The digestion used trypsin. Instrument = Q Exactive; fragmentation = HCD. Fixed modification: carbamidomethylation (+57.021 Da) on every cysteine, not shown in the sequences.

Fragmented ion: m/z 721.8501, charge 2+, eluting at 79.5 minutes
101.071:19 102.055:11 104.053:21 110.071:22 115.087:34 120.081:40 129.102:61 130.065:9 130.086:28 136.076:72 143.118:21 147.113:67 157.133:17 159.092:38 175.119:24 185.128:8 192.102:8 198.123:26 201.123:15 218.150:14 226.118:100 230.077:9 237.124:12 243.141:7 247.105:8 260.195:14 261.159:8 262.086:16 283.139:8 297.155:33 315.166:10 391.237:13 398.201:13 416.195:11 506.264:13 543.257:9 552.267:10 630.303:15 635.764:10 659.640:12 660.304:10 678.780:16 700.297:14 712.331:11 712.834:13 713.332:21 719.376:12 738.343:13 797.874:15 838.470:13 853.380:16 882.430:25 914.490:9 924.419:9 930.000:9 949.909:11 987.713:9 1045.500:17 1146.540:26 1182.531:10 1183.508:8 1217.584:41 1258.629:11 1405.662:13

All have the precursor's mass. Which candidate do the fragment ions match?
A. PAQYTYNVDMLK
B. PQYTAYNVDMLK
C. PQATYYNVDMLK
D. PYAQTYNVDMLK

Option: C; peptide: PQATYYNVDMLK. Matched ions (b and y): 9 for A, 9 for B, 13 for C and 7 for D.

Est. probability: 99%
Annotated peaks:
| m/z | ion |
|---|---|
| 147.113 | y1 |
| 260.195 | y2 |
| 391.237 | y3 |
| 506.264 | y4 |
| 719.376 | y6 |
| 882.430 | y7 |
| 1045.500 | y8 |
| 1146.540 | y9 |
| 1217.584 | y10 |
| 226.118 | b2 |
| 297.155 | b3 |
| 398.201 | b4 |
| 1183.508 | b10 |
| 129.102 | y1-H2O |
| 130.086 | y1-NH3 |
| 543.257 | b5-H2O |
| 198.123 | a2 |
| 713.332 | prec-NH3^2+ |
| 101.071 | imm. Q |
| 104.053 | imm. M |
| 136.076 | imm. Y |